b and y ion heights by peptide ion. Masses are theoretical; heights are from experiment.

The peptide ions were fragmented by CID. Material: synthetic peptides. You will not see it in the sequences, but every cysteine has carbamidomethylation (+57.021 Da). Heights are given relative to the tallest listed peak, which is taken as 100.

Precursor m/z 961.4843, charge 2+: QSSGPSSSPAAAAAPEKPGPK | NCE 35
301.187: 1 y3+
398.240: 28 y4+
457.204: 1 b5+
483.274: 2 y10++
526.335: 16 y5+
544.236: 2 b6+
602.838: 6 y13++
646.354: 4 y14++
655.377: 3 y6+
689.870: 1 y15++
718.300: 4 b8+
752.430: 100 y7+
781.912: 5 y17++
810.423: 10 y18++
811.394: 2 b18++
815.353: 3 b9+
823.467: 43 y8+
839.905: 3 b19++
853.939: 21 y19++
886.390: 8 b10+
888.432: 8 b20++
894.504: 31 y9+
897.455: 32 y20++
965.541: 7 y10+
1028.464: 3 b12+
1036.579: 16 y11+
1099.501: 8 b13+
1107.616: 2 y12+
1170.539: 15 b14+
1204.668: 67 y13+
1267.591: 2 b15+
1291.700: 18 y14+
1378.733: 7 y15+
1396.634: 4 b16+
1524.729: 4 b17+
1562.817: 3 y17+
1678.803: 1 b19+

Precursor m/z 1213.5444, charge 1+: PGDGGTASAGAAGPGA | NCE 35
372.188: 9 y5+
384.151: 5 b5+
443.225: 7 y6+
485.199: 9 b6+
500.246: 14 y7+
556.236: 14 b7+
571.283: 16 y8+
643.268: 21 b8+
658.315: 35 y9+
714.305: 30 b9+
729.353: 18 y10+
771.327: 21 b10+
830.400: 9 y11+
842.364: 91 b11+
887.422: 9 y12+
913.401: 5 b12+
944.443: 49 y13+
970.422: 14 b13+
1059.470: 33 y14+
1116.492: 11 y15+
1124.497: 100 b15+

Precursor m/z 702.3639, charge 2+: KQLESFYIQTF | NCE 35
267.134: 32 y2+
370.245: 5 b3+
395.193: 25 y3+
499.287: 18 b4+
505.271: 5 b8++
508.277: 10 y4+
569.301: 13 b9++
586.320: 11 b5+
619.824: 100 b10++
671.340: 19 y5+
733.388: 26 b6+
818.408: 5 y6+
896.451: 34 b7+
905.440: 10 y7+
1009.535: 71 b8+
1034.483: 3 y8+
1137.594: 70 b9+
1147.567: 2 y9+
1238.642: 3 b10+